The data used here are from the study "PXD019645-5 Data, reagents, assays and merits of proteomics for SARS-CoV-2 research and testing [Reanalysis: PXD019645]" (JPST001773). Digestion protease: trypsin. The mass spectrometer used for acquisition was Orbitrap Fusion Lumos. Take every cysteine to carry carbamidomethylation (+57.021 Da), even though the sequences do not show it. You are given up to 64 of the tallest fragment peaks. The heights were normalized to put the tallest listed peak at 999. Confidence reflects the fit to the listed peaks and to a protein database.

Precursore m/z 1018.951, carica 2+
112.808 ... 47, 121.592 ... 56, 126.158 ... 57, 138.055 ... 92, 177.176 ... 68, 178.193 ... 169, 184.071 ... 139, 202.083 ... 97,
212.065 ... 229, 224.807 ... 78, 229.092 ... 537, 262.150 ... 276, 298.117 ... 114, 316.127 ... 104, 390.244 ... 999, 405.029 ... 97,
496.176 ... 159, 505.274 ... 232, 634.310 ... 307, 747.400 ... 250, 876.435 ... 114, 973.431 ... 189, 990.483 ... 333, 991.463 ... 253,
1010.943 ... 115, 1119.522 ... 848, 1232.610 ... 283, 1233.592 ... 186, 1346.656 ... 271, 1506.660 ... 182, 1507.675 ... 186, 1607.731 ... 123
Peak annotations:
| m/z | ion |
|---|---|
| 390.24 | y3 |
| 505.27 | y4 |
| 634.31 | y5 |
| 747.40 | y6 |
| 876.44 | y7 |
| 990.48 | y8 |
| 1119.52 | y9 |
| 1232.61 | y10 |
| 1346.66 | y11 |
| 1506.66 | y12 |
| 1607.73 | y13 |
| 229.09 | b2 |
| 316.13 | b3 |
| 212.07 | b2-NH3 |
| 298.12 | b3-H2O |
| 184.07 | internal NS-H2O |
| 202.08 | internal NS |
| 1507.68 | y12 13C |
Top candidate: NNSNTCNIENELEDSRK
Confidence: 99%
Modified residues: only the fixed ones
Calculated mass: 2035.8865 Da
Explained intensity: 74%
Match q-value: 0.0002